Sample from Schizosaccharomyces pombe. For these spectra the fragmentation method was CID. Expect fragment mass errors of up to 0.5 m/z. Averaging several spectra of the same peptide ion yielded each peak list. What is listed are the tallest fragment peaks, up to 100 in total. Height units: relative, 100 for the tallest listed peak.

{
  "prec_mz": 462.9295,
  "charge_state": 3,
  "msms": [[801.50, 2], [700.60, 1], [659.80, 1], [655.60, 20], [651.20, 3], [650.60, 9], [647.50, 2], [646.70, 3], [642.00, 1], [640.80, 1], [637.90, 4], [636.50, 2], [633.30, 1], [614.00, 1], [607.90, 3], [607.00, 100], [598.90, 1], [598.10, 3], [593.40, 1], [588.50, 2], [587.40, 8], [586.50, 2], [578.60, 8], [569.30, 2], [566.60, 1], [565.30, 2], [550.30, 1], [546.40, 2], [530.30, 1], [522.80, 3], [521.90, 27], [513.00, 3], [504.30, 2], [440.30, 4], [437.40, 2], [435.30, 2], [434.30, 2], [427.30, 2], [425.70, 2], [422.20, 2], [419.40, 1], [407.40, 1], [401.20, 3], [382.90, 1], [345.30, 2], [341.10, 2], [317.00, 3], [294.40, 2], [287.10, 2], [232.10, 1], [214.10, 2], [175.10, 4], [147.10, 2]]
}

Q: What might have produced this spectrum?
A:
1. SSGILQTLFVGHK (99%)

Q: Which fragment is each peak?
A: b2 (175.10); y9-H2O²⁺ (513.00); y9²⁺ (521.90); y10²⁺ (578.60); y5 (587.40); y5+i (588.50); y11²⁺ (607.00); y12²⁺ (650.60); y7 (801.50)

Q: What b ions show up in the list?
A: b2.

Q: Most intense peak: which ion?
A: m/z: 607.00 | Ion: y11²⁺ | Description: the last 11 residues (GILQTLFVGHK), charge 2+